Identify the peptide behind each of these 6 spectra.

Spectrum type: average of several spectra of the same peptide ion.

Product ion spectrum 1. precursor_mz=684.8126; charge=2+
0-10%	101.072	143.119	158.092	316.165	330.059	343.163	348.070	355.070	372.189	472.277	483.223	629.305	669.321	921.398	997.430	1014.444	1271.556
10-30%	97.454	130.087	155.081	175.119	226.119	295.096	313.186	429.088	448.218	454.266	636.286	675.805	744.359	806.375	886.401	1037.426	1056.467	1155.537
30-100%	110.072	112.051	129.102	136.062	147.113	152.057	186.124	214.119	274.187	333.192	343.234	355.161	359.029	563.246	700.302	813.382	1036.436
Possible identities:
- PGAEQSVHN(+0.98)DWK [99%]
Cleavages seen: 10 of 11; Source protein: Uncharacterized protein YjbR (yjbR, P0AF50); Taxon: Escherichia coli
Fragment matches:
- 147.113: y1
- 333.192: y2
- 448.218: y3
- 563.246: y4
- 700.302: y5
- 886.401: y7
- 1271.556: y11
- 636.286: y11²⁺
- 155.081: b2
- 226.119: b3
- 355.161: b4
- 483.223: b5
- 669.321: b7
- 806.375: b8
- 921.398: b9
- 1036.436: b10
- 129.102: y1-H2O
- 130.087: y1-NH3
- 316.165: y2-NH3
- 997.430: y8-NH3
- 675.805: precursor-H2O²⁺
- 101.072: immonium Q
- 110.072: immonium H
- 1037.426: b10 isotope

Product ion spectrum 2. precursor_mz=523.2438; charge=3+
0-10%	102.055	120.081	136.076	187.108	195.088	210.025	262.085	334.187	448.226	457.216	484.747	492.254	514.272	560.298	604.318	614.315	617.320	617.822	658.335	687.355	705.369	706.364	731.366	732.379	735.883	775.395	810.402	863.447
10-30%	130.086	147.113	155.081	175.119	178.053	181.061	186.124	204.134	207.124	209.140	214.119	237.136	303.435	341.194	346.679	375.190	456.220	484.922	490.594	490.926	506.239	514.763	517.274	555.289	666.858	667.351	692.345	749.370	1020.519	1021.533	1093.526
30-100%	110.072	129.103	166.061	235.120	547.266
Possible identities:
- NM(+15.99)NVPGEDQYRTK [90%]
Cleavages seen: 4 of 12; Source protein: Alkyl hydroperoxide reductase subunit F (ahpF, P35340); Taxon: Escherichia coli
Fragment matches:
- 147.113: y1
- 810.402: y6
- 1093.526: y9
- 547.266: y9²⁺
- 262.085: b2
- 129.103: y1-H2O
- 130.086: y1-NH3
- 102.055: immonium E
- 136.076: immonium Y

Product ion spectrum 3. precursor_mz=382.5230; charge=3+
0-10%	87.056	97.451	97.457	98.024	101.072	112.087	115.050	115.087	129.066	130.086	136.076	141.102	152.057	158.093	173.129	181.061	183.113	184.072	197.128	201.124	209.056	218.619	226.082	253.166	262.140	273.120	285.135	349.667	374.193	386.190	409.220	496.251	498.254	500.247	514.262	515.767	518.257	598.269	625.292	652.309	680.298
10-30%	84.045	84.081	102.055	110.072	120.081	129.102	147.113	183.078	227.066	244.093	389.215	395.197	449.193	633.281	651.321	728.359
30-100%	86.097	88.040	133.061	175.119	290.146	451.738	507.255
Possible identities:
- N(+0.98)QLRDEVDR [99%]
Cleavages seen: 8 of 8; Source protein: RNA polymerase-binding transcription factor DksA (dksA, P0ABS1); Taxon: Escherichia coli
Fragment matches:
- 175.119: y1
- 290.146: y2
- 389.215: y3
- 518.257: y4
- 633.281: y5
- 395.197: y6²⁺
- 451.738: y7²⁺
- 515.767: y8²⁺
- 244.093: b2
- 158.093: y1-NH3
- 273.120: y2-NH3
- 500.247: y4-H2O
- 386.190: y6-H2O²⁺
- 507.255: y8-NH3²⁺
- 226.082: b2-H2O
- 227.066: b2-NH3
- 496.251: b4-NH3
- 88.040: a1
- 514.262: internal-LRDE
- 84.045: immonium E-H2O
- 86.097: immonium L/I
- 101.072: immonium Q
- 102.055: immonium E
- 112.087: immonium R-NH3

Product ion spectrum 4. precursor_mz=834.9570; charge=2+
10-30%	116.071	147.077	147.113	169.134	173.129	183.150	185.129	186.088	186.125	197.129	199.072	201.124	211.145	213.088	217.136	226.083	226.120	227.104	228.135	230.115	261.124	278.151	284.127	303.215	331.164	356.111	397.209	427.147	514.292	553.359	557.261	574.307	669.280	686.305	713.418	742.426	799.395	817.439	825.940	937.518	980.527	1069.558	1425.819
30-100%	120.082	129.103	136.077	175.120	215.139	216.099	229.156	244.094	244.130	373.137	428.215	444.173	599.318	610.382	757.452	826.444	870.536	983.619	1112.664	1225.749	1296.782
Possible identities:
- NEEALELLFGHLRK [99%]
Cleavages seen: 11 of 13; Source protein: Chaperedoxin (cnoX, P77395); Taxon: Escherichia coli
Fragment matches:
- 147.113: y1
- 303.215: y2
- 553.359: y4
- 610.382: y5
- 757.452: y6
- 870.536: y7
- 983.619: y8
- 1112.664: y9
- 1225.749: y10
- 1296.782: y11
- 1425.819: y12
- 713.418: y12²⁺
- 244.094: b2
- 373.137: b3
- 444.173: b4
- 557.261: b5
- 686.305: b6
- 799.395: b7
- 129.103: y1-H2O
- 226.083: b2-H2O
- 356.111: b3-NH3
- 427.147: b4-NH3
- 669.280: b6-NH3
- 216.099: a2
- 826.444: precursor-NH3²⁺
- 185.129: internal-AL
- 120.082: immonium F

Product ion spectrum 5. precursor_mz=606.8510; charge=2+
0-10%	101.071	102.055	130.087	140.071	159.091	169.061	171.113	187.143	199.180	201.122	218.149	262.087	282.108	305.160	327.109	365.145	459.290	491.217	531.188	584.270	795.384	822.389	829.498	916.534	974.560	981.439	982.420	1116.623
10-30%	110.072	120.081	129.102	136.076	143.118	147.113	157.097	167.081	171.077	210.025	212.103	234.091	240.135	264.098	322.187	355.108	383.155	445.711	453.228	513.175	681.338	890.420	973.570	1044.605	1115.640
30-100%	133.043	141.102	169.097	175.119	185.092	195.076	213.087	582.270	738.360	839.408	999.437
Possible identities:
- PAAGSGSLLLQAK [90%]
Cleavages seen: 7 of 12
Fragment matches:
- 147.113: y1
- 218.149: y2
- 459.290: y4
- 916.534: y9
- 973.570: y10
- 1044.605: y11
- 1115.640: y12
- 169.097: b2
- 240.135: b3
- 129.102: y1-H2O
- 130.087: y1-NH3
- 201.122: y2-NH3
- 141.102: a2
- 101.071: immonium Q
- 974.560: y10 isotope

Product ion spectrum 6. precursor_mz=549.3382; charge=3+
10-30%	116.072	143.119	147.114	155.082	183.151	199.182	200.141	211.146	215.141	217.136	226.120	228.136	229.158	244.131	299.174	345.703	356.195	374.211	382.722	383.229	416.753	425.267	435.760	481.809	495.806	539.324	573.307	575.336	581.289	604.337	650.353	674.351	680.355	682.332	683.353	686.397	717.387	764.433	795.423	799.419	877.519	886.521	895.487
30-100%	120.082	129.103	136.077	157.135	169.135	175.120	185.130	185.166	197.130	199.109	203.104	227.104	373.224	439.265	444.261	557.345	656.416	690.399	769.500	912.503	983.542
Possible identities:
- PELKAPQILVLAPTR [99%]
Cleavages seen: 9 of 14; Source protein: ATP-dependent RNA helicase DeaD (deaD, P0A9P6); Taxon: Escherichia coli
Fragment matches:
- 175.120: y1
- 373.224: y3
- 444.261: y4
- 557.345: y5
- 656.416: y6
- 769.500: y7
- 227.104: b2
- 539.324: b5
- 764.433: b7
- 382.722: b7²⁺
- 877.519: b8
- 439.265: b8²⁺
- 495.806: b9²⁺
- 356.195: y3-NH3
- 374.211: b7-NH3²⁺
- 199.109: a2
- 383.229: internal-LAPT

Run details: Species sampled: Escherichia coli. Peptides were fragmented with HCD.